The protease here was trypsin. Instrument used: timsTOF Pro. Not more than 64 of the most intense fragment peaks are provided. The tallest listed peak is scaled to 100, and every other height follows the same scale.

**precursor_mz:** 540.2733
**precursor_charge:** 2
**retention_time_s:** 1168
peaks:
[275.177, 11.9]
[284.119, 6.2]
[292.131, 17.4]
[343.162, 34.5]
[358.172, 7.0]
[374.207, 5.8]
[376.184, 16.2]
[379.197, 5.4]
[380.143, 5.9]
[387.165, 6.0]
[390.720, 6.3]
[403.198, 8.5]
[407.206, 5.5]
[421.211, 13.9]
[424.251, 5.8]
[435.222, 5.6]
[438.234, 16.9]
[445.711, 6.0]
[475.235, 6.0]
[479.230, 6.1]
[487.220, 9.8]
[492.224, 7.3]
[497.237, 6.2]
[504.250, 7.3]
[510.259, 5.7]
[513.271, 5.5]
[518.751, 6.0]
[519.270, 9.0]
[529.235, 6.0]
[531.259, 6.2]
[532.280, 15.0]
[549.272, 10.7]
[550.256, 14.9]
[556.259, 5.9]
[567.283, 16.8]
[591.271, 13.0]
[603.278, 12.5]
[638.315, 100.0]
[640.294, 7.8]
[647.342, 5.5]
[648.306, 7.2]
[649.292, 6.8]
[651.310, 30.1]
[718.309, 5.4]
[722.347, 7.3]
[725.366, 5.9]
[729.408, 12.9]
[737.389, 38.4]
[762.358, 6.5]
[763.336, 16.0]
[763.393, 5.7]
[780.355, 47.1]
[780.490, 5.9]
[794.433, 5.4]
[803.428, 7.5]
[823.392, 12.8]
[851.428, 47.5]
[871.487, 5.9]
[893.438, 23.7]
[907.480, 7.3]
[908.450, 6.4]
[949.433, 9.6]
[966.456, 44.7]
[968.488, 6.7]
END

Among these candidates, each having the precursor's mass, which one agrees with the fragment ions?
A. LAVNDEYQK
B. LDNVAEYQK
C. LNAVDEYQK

Answer: B, LDNVAEYQK. Matched ions (b and y): 5 for A, 9 for B and 5 for C.

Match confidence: 0.99
Fragment assignments: {"y2": 275.18, "YQ internal": 292.13, "b3": 343.16, "y3-NH3": 421.21, "y3": 438.23, "b5": 513.27, "p-H2O++": 531.26, "y4-H2O": 549.27, "y4-NH3": 550.26, "y4": 567.28, "y5": 638.32, "y6": 737.39, "y7": 851.43, "y8-NH3": 949.43, "y8": 966.46}